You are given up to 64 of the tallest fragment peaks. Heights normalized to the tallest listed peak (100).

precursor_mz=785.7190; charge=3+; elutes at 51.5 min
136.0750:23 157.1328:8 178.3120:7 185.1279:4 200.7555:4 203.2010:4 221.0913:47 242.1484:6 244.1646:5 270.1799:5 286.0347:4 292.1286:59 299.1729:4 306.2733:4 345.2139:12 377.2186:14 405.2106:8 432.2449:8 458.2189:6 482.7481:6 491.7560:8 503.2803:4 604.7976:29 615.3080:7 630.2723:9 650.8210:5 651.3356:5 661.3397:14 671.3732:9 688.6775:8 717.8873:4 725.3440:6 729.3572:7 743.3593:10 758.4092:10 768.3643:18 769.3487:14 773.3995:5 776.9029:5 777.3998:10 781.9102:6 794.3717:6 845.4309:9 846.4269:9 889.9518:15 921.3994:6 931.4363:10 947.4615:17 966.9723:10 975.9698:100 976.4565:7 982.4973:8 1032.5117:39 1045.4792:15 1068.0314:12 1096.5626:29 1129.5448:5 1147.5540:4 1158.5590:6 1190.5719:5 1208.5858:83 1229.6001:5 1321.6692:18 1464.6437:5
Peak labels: 136.0750 immonium Y | 157.1328 internal-AL-28 | 185.1279 internal-AL | 221.0913 b2 | 242.1484 internal-QI | 292.1286 b3 | 299.1729 internal-GALG | 345.2139 y3 | 377.2186 a4 | 405.2106 b4 | 432.2449 y4 | 482.7481 y10-18(2+) | 491.7560 y10(2+) | 503.2803 y5 | 604.7976 y12(2+) | 661.3397 y13(2+) | 671.3732 y7 | 688.6775 y20(3+) | 717.8873 y14(2+) | 758.4092 y8 | 773.3995 y15-17(2+) | 781.9102 y15(2+) | 845.4309 y9 | 846.4269 y16(2+) | 889.9518 y17(2+) | 921.3994 b9 | 947.4615 y18(2+) | 966.9723 y19-18(2+) | 975.9698 y19(2+) | 982.4973 y10 | 1032.5117 y20(2+) | 1045.4792 b21-18(2+) | 1068.0314 y21(2+) | 1129.5448 b11-18 | 1147.5540 b11 | 1190.5719 y12-18 | 1208.5858 y12 | 1321.6692 y13
Top hit: YGALGDSEQILPEHSSPAASPTK
Confidence: 99%
Formula: C102H159N27O37
Precursor mass error: -1.6 ppm
Matched intensity: 76%
Cleavages seen: 17 of 22
From protein: BY PROTMAP: gi|472582500|gb|EMS20186.1| BAR adaptor protein [Rhodosporidium toruloides NP11] gi|647402372|emb|CDR48626.1| RHTO0S19e01024g1_1 [Rhodosporidium toruloides] (FGENESH: predicted gene_13.184, A0A0K3CND9)
Protein positions: 401-423
Neutral mass: 2354.135 Da
Order not fixed by the main ion series: Y1-G2, P12-E13, P17-A18, P21-K23

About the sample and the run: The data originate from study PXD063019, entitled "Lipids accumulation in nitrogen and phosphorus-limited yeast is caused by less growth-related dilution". Species in the dataset: Yarrowia lipolytica and Rhodotorula toruloides. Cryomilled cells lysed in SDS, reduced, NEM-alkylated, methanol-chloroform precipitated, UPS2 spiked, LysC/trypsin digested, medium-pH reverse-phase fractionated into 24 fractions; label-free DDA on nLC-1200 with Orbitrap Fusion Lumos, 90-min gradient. enzyme=trypsin. The fragments were produced by HCD.